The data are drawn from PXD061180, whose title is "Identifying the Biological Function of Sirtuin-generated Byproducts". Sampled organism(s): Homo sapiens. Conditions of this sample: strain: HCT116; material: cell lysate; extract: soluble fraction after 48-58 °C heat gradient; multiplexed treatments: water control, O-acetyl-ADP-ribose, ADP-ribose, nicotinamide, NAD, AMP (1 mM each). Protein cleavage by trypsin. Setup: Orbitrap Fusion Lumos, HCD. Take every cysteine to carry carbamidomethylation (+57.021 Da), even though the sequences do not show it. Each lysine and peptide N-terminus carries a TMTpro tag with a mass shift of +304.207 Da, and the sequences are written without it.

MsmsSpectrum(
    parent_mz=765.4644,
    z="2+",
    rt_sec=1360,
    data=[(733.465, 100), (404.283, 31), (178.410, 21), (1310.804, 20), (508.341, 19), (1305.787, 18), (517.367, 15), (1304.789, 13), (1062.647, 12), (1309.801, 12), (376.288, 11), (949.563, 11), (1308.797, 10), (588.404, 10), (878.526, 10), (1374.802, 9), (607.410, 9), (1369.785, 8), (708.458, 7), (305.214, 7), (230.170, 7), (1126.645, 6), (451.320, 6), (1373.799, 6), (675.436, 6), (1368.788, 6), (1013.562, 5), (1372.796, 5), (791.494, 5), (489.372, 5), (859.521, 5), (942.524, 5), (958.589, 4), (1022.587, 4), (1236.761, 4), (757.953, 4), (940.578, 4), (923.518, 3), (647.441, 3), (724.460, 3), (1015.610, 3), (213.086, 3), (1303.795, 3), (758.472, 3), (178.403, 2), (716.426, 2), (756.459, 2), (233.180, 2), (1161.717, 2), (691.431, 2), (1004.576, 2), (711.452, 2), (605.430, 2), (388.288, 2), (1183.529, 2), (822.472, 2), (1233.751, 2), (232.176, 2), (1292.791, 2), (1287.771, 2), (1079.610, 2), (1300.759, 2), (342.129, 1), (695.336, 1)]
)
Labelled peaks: 451.320 (y(1)), 508.341 (y(2)), 607.410 (y(3)), 708.458 (y(4)), 942.524 (y(6)), 1013.562 (y(7)), 1126.645 (y(8)), 404.283 (b(1)), 517.367 (b(2)), 588.404 (b(3)), 675.436 (b(4)), 822.472 (b(5)), 923.518 (b(6)), 1022.587 (b(7)), 1079.610 (b(8)), 691.431 (y(4)-NH3), 791.494 (y(5)-CH4SO), 878.526 (y(6)-CH4SO), 949.563 (y(7)-CH4SO), 1062.647 (y(8)-CH4SO), 758.472 (b(5)-CH4SO), 859.521 (b(6)-CH4SO), 958.589 (b(7)-CH4SO), 1004.576 (b(7)-H2O), 1015.610 (b(8)-CH4SO), 376.288 (a(1)), 489.372 (a(2)), 647.441 (a(4)), 733.465 (parent-CH4SO++), 756.459 (parent-H2O++), 305.214 (whole tag)
Proposed peptide: VIASM[+15.9949]TVGK, near certain
PTMs: oxidation on M5 | Chemical formula: C55[13C]14H122N12[15N]4O19S | Calculated mass: 1528.9144 Da | Explained intensity: 63% | Cleavages seen: 8 of 8 | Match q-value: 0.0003 | Stretches of unproven order: none